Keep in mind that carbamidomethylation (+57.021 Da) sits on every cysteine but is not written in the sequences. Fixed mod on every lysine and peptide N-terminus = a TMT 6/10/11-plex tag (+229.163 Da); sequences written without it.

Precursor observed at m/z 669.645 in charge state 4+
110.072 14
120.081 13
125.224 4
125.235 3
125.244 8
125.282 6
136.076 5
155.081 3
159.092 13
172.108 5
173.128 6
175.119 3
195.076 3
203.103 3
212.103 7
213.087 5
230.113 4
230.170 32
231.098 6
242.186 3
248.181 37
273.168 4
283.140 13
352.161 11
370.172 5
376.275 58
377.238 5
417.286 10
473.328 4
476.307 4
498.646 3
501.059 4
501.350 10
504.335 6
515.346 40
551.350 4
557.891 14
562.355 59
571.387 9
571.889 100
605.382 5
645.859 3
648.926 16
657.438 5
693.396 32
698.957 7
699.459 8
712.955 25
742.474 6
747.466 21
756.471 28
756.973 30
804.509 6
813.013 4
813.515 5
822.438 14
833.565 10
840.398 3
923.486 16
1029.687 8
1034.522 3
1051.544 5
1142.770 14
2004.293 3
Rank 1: FVKPVLPGQSLQTEMWK
Confidence in the match: 99%
Matched intensity: 74%
Bonds covered: 14 of 16
From protein: Ketoreductase domain-containing protein (hsd17b4, A0A8C4Z5U8)
Protein positions: 559-575
Protein's organism: Gadus morhua
Measured neutral mass: 2674.551 Da
Residues whose order the peaks leave open: P4-V5, P7-G8
Assigned peaks: 571.889 (b(6)++), 562.355 (y(2)+), 376.275 (y(1)+), 515.346 (b(5)++), 230.170 (tag ion), 693.396 (y(3)+), 756.973 (b(10)++ isotope), 756.471 (b(10)++), 712.955 (b(9)++), 747.466 (b(10)-H2O++), 923.486 (y(5)+), 648.926 (b(8)++), 822.438 (y(4)+), 1142.770 (b(6)+), 283.140 (int(PGQ)), 120.081 (imm F), 159.092 (imm W), 417.286 (b(3)++), 833.565 (b(3)+), 1029.687 (b(5)+), 212.103 (int(QT-H2O)), 231.098 (int(TE)), 813.515 (b(11)++ isotope), 1051.544 (y(6)+), 213.087 (int(TE-H2O)), 370.172 (int(PGQS)), 377.238 (b(1)+), 813.013 (b(11)++), 476.307 (b(2)+), 230.113 (int(QT)), 273.168 (y(2)-NH3++), 155.081 (int(PG)), 203.103 (int(TE-CO)), 1034.522 (y(6)-NH3+)

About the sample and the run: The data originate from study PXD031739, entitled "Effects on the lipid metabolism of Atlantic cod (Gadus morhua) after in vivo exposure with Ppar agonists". Species of origin: Gadus morhua. Recorded for this sample: material: liver. Proteins were subjected to digestion with trypsin. Fragmentation by HCD; spectra measured on Q Exactive.